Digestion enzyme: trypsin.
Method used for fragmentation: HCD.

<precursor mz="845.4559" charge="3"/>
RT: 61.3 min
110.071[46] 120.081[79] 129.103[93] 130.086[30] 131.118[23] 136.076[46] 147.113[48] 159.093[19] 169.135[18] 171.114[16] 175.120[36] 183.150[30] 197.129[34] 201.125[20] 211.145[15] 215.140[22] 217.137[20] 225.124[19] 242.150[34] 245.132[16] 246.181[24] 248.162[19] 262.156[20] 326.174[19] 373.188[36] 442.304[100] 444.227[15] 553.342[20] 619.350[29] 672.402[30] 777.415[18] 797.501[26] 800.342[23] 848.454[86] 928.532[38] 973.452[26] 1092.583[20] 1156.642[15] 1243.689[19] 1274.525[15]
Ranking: {"KYDLVSAAPFQASDIMNLQPVVK": "90%"}
PTMs: none | Mass error: +8.2 ppm | Matched intensity: 68% | Observed mass: 2533.346 Da
Explained peaks: 442.30 y4, 129.10 y1-H2O, 848.45 b8, 120.08 imm F, 147.11 y1, 136.08 imm Y, 928.53 y8, 373.19 internal PFQ, 197.13 internal PV, 242.15 internal LQ, 130.09 y1-NH3, 619.35 b5, 797.50 y7, 246.18 y2, 1092.58 b10, 217.14 internal PF-CO, 553.34 y5-NH3, 1243.69 y11, 777.42 b7, 169.14 internal PV-CO, 245.13 internal PF, 444.23 internal APFQ, 1156.64 y10